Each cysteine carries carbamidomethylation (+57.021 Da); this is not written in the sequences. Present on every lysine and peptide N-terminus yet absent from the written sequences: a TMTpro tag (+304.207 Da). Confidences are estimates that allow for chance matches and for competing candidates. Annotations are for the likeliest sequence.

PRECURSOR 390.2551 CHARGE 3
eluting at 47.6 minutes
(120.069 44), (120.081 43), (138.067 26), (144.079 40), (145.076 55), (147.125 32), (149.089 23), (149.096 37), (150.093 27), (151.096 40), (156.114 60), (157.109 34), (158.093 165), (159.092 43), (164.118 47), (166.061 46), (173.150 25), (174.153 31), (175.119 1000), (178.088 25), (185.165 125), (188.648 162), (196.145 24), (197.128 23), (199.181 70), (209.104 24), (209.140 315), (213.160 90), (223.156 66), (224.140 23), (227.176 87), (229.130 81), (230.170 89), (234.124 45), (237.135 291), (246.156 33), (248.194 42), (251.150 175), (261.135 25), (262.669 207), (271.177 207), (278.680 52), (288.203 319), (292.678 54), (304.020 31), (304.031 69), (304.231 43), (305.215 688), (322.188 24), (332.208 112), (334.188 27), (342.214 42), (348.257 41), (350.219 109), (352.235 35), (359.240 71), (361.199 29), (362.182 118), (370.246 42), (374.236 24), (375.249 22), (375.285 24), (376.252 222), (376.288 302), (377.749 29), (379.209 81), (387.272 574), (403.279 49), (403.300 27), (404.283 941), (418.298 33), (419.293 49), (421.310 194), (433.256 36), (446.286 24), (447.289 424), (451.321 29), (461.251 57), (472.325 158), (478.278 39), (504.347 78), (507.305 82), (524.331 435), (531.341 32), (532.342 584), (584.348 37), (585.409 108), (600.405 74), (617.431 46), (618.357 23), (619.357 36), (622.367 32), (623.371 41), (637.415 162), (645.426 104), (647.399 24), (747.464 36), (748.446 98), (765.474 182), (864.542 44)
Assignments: {"y1 +R": 175.119, "y2 +L": 288.203, "y3 +V": 387.272, "y4 +H": 524.331, "y4^2+": 262.669, "y5 +L": 637.415, "y6 +Q": 765.474, "b1 +V": 404.283, "b2 +Q": 532.342, "b3 +L": 645.426, "y1-18": 157.109, "y1-17": 158.093, "y2-17": 271.177, "y3-17": 370.246, "y4-17": 507.305, "y6-17": 748.446, "a1": 376.288, "a2": 504.347, "a3": 617.431, "internal VL-28": 185.165, "internal HV-28": 209.140, "internal VL": 213.160, "internal LH-28": 223.156, "internal HV": 237.135, "internal LH": 251.150, "internal LHV": 350.219, "internal QLH": 379.209, "internal QLHV": 478.278, "intact tag": 305.215}
Best candidate: VQLHVLR
Match probability: 99%
Modifications: only the fixed ones
Theoretical neutral mass: 1167.7413 Da
Precursor error: +1.9 ppm
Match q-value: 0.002
Residues whose order the peaks leave open: none

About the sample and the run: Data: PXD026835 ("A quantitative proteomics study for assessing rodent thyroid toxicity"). The origin of the sample is Rattus norvegicus. The sample: strain: Wistar (RjHan:WI), male; material: liver; fraction: 1. The peptides result from digestion with trypsin. Spectra from Q Exactive HF, fragmentation method HCD.